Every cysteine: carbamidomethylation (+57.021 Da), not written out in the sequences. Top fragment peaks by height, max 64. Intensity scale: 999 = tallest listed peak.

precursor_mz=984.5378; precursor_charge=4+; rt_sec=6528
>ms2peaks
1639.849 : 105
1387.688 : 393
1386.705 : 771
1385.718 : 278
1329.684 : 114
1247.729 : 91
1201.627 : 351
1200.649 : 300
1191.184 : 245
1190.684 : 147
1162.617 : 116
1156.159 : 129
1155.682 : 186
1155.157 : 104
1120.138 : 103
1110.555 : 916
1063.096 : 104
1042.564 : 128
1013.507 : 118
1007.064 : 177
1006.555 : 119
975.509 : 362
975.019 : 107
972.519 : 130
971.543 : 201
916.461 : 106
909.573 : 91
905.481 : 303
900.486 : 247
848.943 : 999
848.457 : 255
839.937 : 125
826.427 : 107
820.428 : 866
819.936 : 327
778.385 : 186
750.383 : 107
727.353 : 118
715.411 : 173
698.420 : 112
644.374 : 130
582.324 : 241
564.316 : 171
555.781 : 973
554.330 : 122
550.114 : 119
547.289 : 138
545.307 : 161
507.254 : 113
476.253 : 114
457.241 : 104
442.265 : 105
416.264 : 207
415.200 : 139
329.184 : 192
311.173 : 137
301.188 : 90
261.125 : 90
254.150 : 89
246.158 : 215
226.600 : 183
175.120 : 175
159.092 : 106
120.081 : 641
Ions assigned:
m/z 120.081: imm F
m/z 301.188: a3
m/z 311.173: b3-18
m/z 329.184: b3
m/z 442.265: b4
m/z 507.254: y13^2+
m/z 555.781: y14^2+
m/z 909.573: b9
m/z 916.461: y12
m/z 1013.507: y13
m/z 1110.555: y14
Proposed peptides:
  TLNLLLLGALSLPTGYM[+15.9949]LVPYATFFVPPGTGGGGGGTPAK [60%]
Precursor neutral mass: 3934.122 Da

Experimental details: The sample was obtained from Arabidopsis thaliana. Sample conditions: strain: Col-0; genotype: wild type; treatment: 15N metabolic labelling. enzyme=trypsin. Data were collected with HCD fragmentation on Orbitrap Exploris 240.